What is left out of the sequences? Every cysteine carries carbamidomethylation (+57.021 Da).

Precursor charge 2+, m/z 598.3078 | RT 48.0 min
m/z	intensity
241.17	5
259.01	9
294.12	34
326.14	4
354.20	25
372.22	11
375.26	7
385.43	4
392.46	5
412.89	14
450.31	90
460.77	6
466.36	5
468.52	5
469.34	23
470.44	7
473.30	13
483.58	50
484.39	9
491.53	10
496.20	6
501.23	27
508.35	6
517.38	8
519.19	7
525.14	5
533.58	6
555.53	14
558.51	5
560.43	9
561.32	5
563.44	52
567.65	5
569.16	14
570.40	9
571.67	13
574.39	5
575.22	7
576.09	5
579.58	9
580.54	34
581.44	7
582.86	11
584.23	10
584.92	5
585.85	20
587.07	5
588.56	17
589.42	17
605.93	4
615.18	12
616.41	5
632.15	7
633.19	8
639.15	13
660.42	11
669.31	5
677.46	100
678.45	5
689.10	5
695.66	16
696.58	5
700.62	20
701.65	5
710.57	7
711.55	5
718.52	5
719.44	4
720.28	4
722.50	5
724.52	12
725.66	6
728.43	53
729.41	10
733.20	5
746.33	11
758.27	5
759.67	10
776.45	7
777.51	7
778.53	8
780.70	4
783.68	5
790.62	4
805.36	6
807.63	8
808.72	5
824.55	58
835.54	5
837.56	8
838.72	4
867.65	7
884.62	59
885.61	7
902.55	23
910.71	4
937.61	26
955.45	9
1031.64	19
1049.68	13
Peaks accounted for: y2 294.12; y3 450.31; y4 563.44; y5 677.46; y6 824.55; y6++ 412.89; y7 937.61; y7++ 469.34; b3 372.22; b6 746.33; b7 902.55; b8 1049.68; y5-NH3 660.42; b2-H2O 241.17; b3-H2O 354.20; b4-H2O 501.23; b6-H2O 728.43; b7-H2O 884.62; b8-H2O 1031.64; prec-H2O++ 589.42; y5 isotope 678.45
Best candidate: EELFNLRFQ [near certain]
Modifications: none
Mass error: -1.9 ppm
Protein match: Large ribosomal subunit protein uL29 (rpmC, P12873)
Observed mass: 1194.601 Da
Termini: one end was not made by the enzyme
Residues the ladder does not order: none

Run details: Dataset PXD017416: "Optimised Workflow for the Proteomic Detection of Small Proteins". The biological material was derived from Bacillus subtilis subsp. subtilis str. 168. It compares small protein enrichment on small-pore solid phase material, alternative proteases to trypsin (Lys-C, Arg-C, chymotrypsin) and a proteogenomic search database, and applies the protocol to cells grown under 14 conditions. Conditions of this sample: strain: 168 trp+; material: cells (intracellular proteins); extract: Lys-C digest; method: LTQ Orbitrap Elite, CID. Proteins were subjected to digestion with trypsin. Fragmentation mode: CID. Low-resolution MS/MS; allow 0.5 m/z on fragment masses.